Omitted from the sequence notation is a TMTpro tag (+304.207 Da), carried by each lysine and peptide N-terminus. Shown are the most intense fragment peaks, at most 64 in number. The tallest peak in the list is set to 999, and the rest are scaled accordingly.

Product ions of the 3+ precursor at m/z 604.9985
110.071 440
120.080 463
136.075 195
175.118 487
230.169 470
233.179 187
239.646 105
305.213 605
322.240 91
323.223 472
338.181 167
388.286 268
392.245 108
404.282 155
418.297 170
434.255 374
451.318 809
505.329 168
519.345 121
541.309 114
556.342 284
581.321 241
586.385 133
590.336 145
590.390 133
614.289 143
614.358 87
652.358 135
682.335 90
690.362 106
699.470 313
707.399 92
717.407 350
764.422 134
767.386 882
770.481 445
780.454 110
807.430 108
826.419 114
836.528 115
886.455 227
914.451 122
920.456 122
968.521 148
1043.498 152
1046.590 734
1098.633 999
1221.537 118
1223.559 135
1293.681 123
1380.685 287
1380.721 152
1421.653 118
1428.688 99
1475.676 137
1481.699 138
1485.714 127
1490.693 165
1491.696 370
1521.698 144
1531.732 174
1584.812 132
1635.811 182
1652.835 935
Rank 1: EFADFEYRK (0.99)
Elemental formula: C72[13C]14H127N15[15N]4O23
Calculated monoisotopic mass: 1811.9703 Da
Protein: Protein LSM14 homolog A (Lsm14a, Q8K2F8)
Taxon: Mus musculus
Measured neutral mass: 1811.974 Da
Order not fixed by the main ion series: Y7-R8
Peak annotations: 767.386 -> b4, 451.318 -> y1, 1046.590 -> y5, 305.213 -> tag ion, 120.080 -> imm F, 770.481 -> y3, 434.255 -> b1, 581.321 -> b2, 886.455 -> a5, 136.075 -> imm Y, 1043.498 -> b6, 652.358 -> b3, 590.390 -> y2-NH3, 914.451 -> b5, 690.362 -> y8^2

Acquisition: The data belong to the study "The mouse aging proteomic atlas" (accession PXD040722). The specimen is from Mus musculus. Sample details: strain: C57BL/6J; genotype: wild type; mixed in run: ages 6, 15, 24 and 30 months. The protease used was trypsin. Instrument used: Orbitrap Fusion Lumos.